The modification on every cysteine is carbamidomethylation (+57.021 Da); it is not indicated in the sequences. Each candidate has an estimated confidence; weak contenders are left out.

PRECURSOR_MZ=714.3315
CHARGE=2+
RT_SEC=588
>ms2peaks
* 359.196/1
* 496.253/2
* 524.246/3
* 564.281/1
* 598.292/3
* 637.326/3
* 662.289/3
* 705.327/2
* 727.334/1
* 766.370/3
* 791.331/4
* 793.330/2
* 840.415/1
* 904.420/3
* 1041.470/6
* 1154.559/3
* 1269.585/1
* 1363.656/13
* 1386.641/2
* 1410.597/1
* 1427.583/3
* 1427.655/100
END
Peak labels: [(662.289, "y5"), (791.331, "y6"), (904.420, "y7"), (1041.470, "y8"), (1154.559, "y9"), (1269.585, "y10"), (524.246, "b5"), (637.326, "b6"), (766.370, "b7"), (598.292, "y5-CH4SO"), (727.334, "y6-CH4SO"), (840.415, "y7-CH4SO"), (496.253, "a5"), (705.327, "parent-H2O^2"), (1427.655, "parent")]
Leading candidate: ASDIHIEPM(ox)ENR
Estimated probability: 99%
Modified residues: oxidation on M9
Chemical formula: C58H94N18O22S
Theoretical neutral mass: 1426.6511 Da
Bonds covered: 6 of 11
Organism: Akkermansia muciniphila
Measured neutral mass: 1426.648 Da
Order not fixed by the main ion series: A1-S2, P8-R12

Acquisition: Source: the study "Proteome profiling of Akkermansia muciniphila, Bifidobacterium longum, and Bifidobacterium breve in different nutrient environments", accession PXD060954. The sample originates from Akkermansia muciniphila ATCC BAA-835. The sample: strain: ATCC BAA-835; treatment: monoculture; medium: BHI base medium; material: cell pellet; time: 24 h. Digestion enzyme: trypsin. Acquired on timsTOF Pro.